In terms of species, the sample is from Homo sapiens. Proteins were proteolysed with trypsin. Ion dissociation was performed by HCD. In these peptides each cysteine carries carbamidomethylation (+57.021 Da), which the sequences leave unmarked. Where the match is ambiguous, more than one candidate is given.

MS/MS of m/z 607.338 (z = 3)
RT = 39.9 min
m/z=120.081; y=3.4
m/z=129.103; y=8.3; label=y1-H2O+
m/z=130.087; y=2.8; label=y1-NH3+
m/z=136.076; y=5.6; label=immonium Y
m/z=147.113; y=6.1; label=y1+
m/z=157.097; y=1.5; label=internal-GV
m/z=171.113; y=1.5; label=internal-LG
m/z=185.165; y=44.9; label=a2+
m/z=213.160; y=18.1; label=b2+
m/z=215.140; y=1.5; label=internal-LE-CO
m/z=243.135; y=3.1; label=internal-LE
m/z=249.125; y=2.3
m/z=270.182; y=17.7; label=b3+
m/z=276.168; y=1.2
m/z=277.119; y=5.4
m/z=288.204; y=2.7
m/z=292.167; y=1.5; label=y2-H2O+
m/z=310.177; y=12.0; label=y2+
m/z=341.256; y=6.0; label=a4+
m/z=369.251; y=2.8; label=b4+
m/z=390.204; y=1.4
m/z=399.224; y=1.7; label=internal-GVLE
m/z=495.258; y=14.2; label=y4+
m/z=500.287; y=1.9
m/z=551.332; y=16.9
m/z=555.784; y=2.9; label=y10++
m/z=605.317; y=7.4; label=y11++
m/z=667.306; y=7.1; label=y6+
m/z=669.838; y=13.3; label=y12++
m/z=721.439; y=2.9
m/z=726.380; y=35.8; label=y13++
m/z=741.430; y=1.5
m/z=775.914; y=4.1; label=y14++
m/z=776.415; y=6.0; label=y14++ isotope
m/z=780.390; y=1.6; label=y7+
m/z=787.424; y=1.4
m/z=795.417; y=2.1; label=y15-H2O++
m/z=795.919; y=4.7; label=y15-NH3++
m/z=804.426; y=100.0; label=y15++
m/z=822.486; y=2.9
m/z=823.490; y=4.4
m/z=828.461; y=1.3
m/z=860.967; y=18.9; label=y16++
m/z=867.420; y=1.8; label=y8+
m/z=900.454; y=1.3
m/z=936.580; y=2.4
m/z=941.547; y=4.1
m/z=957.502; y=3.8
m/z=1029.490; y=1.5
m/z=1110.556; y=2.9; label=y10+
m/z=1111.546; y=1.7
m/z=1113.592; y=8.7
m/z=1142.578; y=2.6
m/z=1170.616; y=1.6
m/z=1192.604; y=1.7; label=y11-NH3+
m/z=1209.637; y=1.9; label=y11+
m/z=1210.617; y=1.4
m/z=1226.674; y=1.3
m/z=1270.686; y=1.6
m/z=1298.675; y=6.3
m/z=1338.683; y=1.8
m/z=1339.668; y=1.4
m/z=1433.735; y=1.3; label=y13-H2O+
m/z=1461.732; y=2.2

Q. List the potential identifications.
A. VLGVLEVSRSIGDGQYK
Estimated probability: 0.99
Alternatives: n/a

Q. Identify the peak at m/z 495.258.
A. The ion at m/z 495.258 is y4+, corresponding to the last 4 residues (GQYK), charge 1+.

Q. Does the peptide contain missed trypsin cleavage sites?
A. The chain stayed uncut after R9, which makes 1.